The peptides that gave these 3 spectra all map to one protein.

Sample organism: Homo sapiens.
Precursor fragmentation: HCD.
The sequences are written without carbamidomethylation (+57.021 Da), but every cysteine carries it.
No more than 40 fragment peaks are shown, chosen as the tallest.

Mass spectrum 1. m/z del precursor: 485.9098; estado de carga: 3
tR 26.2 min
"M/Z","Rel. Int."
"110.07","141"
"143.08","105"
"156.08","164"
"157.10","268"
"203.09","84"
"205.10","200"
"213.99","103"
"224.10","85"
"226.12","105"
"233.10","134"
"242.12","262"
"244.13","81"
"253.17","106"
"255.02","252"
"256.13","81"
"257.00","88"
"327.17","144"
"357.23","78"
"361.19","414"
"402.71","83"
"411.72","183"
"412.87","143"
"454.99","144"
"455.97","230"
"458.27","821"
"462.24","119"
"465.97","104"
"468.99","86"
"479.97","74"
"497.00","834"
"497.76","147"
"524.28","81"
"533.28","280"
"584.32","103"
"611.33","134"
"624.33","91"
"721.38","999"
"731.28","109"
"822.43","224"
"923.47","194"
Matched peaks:
* 156.08 = y1 +H
* 624.33 = y6
* 721.38 = y7 +P
* 361.19 = y7++
* 822.43 = y8 +T
* 411.72 = y8++
* 923.47 = y9 +T
* 462.24 = y9++
* 497.76 = y10++ +A
* 533.28 = y11++ +A
* 402.71 = y8-H2O++
* 524.28 = y11-H2O++
* 242.12 = b3-H2O
* 143.08 = int AA
* 203.09 = int MA
* 205.10 = int TM-CO
* 226.12 = int PAG
* 233.10 = int TM
* 244.13 = int AAT
* 110.07 = H immonium
Likeliest peptide: ASTMAATTPSRPAGH
Match probability: 99%

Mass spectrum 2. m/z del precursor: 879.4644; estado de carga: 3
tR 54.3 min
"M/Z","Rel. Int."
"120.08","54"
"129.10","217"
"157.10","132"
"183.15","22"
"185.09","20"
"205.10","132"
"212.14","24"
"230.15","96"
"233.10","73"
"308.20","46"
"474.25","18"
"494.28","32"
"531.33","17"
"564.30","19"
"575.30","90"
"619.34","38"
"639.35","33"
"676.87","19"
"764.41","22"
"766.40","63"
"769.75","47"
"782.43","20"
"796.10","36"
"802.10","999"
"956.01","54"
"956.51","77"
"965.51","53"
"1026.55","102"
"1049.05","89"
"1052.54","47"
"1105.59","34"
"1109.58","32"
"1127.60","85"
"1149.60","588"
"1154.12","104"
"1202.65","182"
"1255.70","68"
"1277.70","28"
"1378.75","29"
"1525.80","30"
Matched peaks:
* 531.33 = y5
* 965.51 = y9
* 1052.54 = y10 +S
* 1149.60 = y11 +P
* 575.30 = y11++
* 1277.70 = y12 +K
* 639.35 = y12++
* 1378.75 = y13 +T
* 1525.80 = y14 +F
* 956.01 = y18++
* 1049.05 = y19++ +W
* 1105.59 = y20++ +L
* 1154.12 = y21++ +P
* 769.75 = y21+++
* 1202.65 = y22++ +P
* 802.10 = y22+++
* 233.10 = b2 +TM
* 474.25 = y9-H2O++
* 205.10 = a2
* 129.10 = int VG-CO
* 157.10 = int VG
* 185.09 = int PS
* 212.14 = int TK-H2O
* 230.15 = int TK
* 308.20 = int PPL
* 494.28 = int PPLW
* 120.08 = F immonium
* 956.51 = y18++ 13C
Likeliest peptide: TMPPLWGSQIFTKPSSPSYTVVGR
Match probability: 99%

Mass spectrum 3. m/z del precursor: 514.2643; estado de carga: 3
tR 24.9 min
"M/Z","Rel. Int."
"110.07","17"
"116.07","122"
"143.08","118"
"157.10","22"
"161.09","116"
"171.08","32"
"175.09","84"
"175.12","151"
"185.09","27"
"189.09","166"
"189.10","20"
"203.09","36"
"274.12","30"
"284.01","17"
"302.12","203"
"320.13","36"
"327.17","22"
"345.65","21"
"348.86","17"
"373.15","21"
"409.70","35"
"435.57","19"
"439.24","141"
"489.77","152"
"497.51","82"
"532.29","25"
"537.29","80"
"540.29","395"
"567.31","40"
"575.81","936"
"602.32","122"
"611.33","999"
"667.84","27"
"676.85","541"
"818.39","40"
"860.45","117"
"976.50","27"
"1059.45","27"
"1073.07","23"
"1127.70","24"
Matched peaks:
* 175.12 = y1 +R
* 537.29 = y5
* 439.24 = y8++ +PSR
* 489.77 = y9++ +T
* 540.29 = y10++ +T
* 575.81 = y11++ +A
* 611.33 = y12++ +A
* 676.85 = y13++ +M
* 189.09 = b2 +ST
* 320.13 = b3 +M
* 860.45 = y8-NH3
* 602.32 = y12-H2O++
* 171.08 = b2-H2O
* 302.12 = b3-H2O
* 373.15 = b4-H2O
* 161.09 = a2
* 143.08 = int AA
* 157.10 = int PS-CO
* 175.09 = int MA-CO
* 185.09 = int PS
* 203.09 = int MA
* 274.12 = int MAA
* 110.07 = H immonium
Likeliest peptide: STMAATTPSRPAGHR
Match probability: 99%

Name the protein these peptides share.
Protein CIMAP1D (CIMAP1D, Q3SX64).

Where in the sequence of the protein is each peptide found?
TMPPLWGSQIFTKPSSPSYTVVGR (165-188), ASTMAATTPSRPAGH (268-282), STMAATTPSRPAGHR (269-283).

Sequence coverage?
The peptides include 40 of the 289 residues of the protein (14%).